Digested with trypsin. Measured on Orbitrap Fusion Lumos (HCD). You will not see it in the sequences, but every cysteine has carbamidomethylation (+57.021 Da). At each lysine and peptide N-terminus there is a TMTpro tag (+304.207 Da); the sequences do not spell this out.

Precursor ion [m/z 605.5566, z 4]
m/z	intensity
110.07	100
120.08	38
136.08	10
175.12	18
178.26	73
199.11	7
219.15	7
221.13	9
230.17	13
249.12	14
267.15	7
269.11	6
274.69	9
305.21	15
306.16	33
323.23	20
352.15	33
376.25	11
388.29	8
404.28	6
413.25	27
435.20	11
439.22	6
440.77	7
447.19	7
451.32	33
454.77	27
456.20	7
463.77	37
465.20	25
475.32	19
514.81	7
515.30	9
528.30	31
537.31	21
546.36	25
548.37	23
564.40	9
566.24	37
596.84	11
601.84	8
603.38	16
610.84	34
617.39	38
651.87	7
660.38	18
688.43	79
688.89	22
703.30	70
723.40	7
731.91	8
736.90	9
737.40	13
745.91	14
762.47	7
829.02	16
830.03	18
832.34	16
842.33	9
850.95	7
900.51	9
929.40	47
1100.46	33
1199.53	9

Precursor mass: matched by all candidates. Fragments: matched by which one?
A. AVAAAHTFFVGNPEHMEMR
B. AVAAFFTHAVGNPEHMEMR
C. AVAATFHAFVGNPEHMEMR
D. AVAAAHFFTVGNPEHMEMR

A - AVAAAHTFFVGNPEHMEMR.

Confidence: confident, 99%
Marked peaks: imm H 110.07, imm F 120.08, y(1)+ 175.12, int TF-CO 221.13, int TF 249.12, int HM 269.11, whole tag 305.21, y(2)+ 306.16, y(5)++ 352.15, b(1)+ 376.25, b(6)++ 413.25, y(3)+ 435.20, b(7)-H2O++ 454.77, y(7)-H2O++ 456.20, b(7)++ 463.77, y(7)++ 465.20, b(2)+ 475.32, b(8)-H2O++ 528.30, b(8)++ 537.31, b(3)+ 546.36, y(4)+ 566.24, b(9)-H2O++ 601.84, b(9)++ 610.84, b(4)+ 617.39, b(10)++ 660.38, b(5)+ 688.43, b(11)++ 688.89, y(5)+ 703.30, b(12)-H2O++ 736.90, b(12)-H2O++ iso1 737.40, b(12)++ 745.91, y(6)+ 832.34, y(7)+ 929.40, y(9)+ 1100.46, y(10)+ 1199.53